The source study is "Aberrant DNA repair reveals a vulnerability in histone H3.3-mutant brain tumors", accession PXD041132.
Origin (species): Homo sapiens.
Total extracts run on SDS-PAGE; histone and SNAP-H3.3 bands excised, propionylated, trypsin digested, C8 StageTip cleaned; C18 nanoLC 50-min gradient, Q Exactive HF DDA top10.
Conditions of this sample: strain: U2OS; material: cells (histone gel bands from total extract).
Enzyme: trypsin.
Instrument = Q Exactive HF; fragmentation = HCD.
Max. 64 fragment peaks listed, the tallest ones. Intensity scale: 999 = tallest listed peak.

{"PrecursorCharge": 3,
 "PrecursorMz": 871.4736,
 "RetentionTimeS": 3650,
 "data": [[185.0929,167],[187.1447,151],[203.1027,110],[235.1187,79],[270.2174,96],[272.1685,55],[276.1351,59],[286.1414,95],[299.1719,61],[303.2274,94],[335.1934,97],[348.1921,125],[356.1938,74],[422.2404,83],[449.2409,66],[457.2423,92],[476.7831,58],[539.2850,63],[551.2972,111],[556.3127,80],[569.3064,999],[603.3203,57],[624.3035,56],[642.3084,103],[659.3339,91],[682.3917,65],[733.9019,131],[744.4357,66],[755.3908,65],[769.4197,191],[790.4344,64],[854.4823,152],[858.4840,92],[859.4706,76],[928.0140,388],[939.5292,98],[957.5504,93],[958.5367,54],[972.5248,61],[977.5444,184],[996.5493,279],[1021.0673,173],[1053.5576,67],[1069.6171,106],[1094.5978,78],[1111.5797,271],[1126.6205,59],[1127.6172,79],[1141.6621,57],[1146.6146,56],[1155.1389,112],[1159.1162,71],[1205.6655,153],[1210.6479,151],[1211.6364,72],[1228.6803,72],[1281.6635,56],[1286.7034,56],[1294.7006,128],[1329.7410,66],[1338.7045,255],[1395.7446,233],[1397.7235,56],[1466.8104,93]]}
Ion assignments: [(335.1934, "y3 +STK"), (569.3064, "y5 +PH"), (682.3917, "y6 +I"), (769.4197, "y7 +S"), (939.5292, "y9 +GL"), (996.5493, "y10 +G"), (1111.5797, "y11 +D"), (1210.6479, "y12 +V"), (1281.6635, "y13 +A"), (1338.7045, "y14 +G"), (1466.8104, "y15 +K"), (733.9019, "y15(2+)"), (790.4344, "y16(2+) +L"), (854.4823, "y18(2+) +GA"), (928.0140, "y19(2+) +F"), (977.5444, "y20(2+) +V"), (1069.6171, "y21(2+) +K[+56.0262]"), (1126.6205, "y22(2+) +N"), (1155.1389, "y23(2+) +G"), (1205.6655, "y24(2+) +T"), (203.1027, "b2 +TT"), (659.3339, "b6"), (1146.6146, "b11"), (551.2972, "y5-18"), (185.0929, "b2-18"), (286.1414, "b3-18"), (642.3084, "b6-17"), (235.1187, "int. PH"), (276.1351, "int. FGA"), (299.1719, "int. NK[+56.0262]"), (356.1938, "int. GNK[+56.0262]"), (457.2423, "int. TGNK[+56.0262]")]
Plausible peptides:
* TTTGNK[+56.0262]VFGALKGAVDGGLSIPHSTK: probable, 90%
Share of listed intensity explained: 65%
Bonds covered: 19 of 25
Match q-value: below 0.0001
Protein match: Large ribosomal subunit protein uL18 (RPL5, P46777)
Location: 153-178
Species: Homo sapiens
Neutral mass: 2611.399 Da
Residues the ladder does not order: G9-A10, G18-L19, P22-H23, S24-K26